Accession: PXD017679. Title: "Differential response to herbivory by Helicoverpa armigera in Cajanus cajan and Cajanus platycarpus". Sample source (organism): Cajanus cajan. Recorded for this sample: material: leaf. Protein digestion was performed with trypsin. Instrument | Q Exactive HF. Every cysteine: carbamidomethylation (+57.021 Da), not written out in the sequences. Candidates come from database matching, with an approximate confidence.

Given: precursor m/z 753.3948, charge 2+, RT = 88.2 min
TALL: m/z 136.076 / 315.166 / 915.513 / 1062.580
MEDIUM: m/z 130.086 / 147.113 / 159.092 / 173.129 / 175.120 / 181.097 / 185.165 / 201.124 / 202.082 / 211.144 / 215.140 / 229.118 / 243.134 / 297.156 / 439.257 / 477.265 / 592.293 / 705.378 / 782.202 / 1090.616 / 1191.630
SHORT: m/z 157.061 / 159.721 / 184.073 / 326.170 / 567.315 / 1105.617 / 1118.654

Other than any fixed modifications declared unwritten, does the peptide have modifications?
No.

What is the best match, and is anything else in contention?
1. NSIEFPLLDQTTK (high, 99%)

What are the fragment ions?
- 130.086: y1-17
- 147.113: y1
- 173.129: SI-28 internal
- 184.073: b2-18
- 201.124: SI internal
- 202.082: b2
- 211.144: PL internal
- 215.140: IE-28 internal
- 229.118: LD internal
- 243.134: IE internal
- 297.156: b3-18
- 315.166: b3
- 439.257: PLLD internal
- 477.265: y4
- 567.315: PLLDQ internal
- 592.293: y5
- 705.378: y6
- 915.513: y8
- 1062.580: y9
- 1191.630: y10

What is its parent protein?
NAD(P)H-quinone oxidoreductase subunit K, chloroplastic (ndhK, A0A1S5RVZ4), residues 57 to 69; it is shared, with other genes numbering 1.

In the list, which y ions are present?
y1, y4, y5, y6, y8, y9 and y10.